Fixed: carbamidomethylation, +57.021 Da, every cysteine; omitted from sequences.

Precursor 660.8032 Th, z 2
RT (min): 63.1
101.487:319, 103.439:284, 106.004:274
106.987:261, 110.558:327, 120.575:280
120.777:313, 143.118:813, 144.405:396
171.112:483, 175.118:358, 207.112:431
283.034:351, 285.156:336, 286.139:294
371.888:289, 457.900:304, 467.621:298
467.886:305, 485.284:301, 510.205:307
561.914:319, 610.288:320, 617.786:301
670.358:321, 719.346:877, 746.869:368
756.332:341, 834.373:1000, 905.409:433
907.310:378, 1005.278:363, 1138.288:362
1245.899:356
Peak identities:
  175.118 y1 +R
  719.346 y6
  834.373 y7 +D
  905.409 y8 +A
  171.112 b2 +AV
  285.156 b3 +N
  143.118 a2
Ranking:
  AVNMADGWETAR (prob. 0.99)
Mods: none
Elemental formula: C55H85N17O19S
Precursor mass error: -0.7 ppm

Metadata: Species of origin: Sparus aurata. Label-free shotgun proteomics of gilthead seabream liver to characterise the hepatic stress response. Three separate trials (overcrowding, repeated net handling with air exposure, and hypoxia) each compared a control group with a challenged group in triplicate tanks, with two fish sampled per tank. Experimental condition: material: liver; trial: net handling; time: 45 days. Protein cleavage by trypsin. Spectra from Q Exactive.